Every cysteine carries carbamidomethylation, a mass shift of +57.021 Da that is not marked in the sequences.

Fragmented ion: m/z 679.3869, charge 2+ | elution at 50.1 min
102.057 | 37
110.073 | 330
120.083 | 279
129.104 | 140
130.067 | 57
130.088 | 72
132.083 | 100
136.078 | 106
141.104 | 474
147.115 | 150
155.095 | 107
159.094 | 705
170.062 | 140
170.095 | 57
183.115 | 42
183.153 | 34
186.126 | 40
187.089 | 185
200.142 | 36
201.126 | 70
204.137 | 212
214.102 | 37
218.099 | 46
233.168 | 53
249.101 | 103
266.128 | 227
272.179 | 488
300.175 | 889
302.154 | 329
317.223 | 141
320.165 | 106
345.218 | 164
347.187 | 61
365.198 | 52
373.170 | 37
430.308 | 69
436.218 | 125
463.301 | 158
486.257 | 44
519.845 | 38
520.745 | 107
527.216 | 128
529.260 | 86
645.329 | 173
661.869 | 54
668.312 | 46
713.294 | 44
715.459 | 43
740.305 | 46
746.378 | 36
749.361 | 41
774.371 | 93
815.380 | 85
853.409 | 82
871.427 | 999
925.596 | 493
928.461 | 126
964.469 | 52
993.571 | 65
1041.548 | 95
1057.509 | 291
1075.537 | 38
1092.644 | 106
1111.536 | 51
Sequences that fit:
* HQVSTDFLLLGK: 0.99
Modifications: none
Elemental formula: C62H100N16O18
Calculated mass: 1356.7402 Da
Precursor error: +14.1 ppm
Intensity explained: 24%
Bonds covered: 8 of 11
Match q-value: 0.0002
Residues whose order the peaks leave open: H1-Q2, S4-D6
Annotated peaks: {"y1": 147.115, "y2": 204.137, "y3": 317.223, "y4": 430.308, "y9": 993.571, "y10": 1092.644, "b2": 266.128, "b3": 365.198, "b6": 668.312, "b7": 815.380, "b8": 928.461, "b9": 1041.548, "y1-H2O": 129.104, "y1-NH3": 130.088, "y2-H2O": 186.126, "b2-NH3": 249.101, "b3-H2O": 347.187, "Imm-H": 110.073, "Imm-F": 120.083}

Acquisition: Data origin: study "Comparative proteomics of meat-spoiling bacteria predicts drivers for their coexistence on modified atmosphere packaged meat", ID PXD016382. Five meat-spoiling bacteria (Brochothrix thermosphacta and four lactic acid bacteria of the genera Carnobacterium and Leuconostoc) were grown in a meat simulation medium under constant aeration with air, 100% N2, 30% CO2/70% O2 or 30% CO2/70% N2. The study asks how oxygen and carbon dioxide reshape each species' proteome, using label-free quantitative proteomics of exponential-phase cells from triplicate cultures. The sample: material: bacterial cells; medium: meat simulation medium; time: exponential growth phase. Protease: trypsin. Acquired on Q Exactive HF-X with HCD.